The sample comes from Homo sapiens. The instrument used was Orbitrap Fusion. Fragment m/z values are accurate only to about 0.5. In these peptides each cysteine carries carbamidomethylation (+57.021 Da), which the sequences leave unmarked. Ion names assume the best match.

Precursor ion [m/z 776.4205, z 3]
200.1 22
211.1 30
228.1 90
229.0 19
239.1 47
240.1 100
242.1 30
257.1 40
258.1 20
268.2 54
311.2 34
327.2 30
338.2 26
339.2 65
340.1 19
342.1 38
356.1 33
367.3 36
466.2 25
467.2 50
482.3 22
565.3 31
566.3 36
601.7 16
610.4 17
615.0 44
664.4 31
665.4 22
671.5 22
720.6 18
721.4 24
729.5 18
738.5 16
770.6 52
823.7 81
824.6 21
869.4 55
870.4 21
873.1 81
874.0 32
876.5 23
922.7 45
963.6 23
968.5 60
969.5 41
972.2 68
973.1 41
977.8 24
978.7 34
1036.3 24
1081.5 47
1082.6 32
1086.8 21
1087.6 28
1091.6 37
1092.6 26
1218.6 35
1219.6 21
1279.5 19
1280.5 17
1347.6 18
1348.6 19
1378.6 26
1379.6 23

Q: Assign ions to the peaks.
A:
268.2  y(2) +IK[+8.0142]
367.3  y(3) +V
482.3  y(4) +D
869.4  y(8)
968.5  y(9) +V
1081.5  y(10) +L
1218.6  y(11) +H
1347.6  y(12) +E
738.5  y(13)(2+) +Q
823.7  y(15)(2+) +GL
873.1  y(16)(2+) +V
922.7  y(17)(2+) +V
1036.3  y(19)(2+) +VQ
257.1  b(2) +QQ
356.1  b(3) +V
1087.6  b(20)(2+)
729.5  y(13)-H2O(2+)
239.1  b(2)-H2O
240.1  b(2)-NH3
338.2  b(3)-H2O
339.2  b(3)-NH3
466.2  b(4)-H2O
467.2  b(4)-NH3
565.3  b(5)-H2O
566.3  b(5)-NH3
664.4  b(6)-H2O
963.6  b(9)-NH3
671.5  b(12)-H2O(2+)
770.6  precursor-H2O(3+)
870.4  y(8)+i
969.5  y(9)+i
1082.6  y(10)+i
1219.6  y(11)+i

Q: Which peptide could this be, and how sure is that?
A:
1. QQVQVVGLQEHLVNSADDVIK[+8.0142]: 99%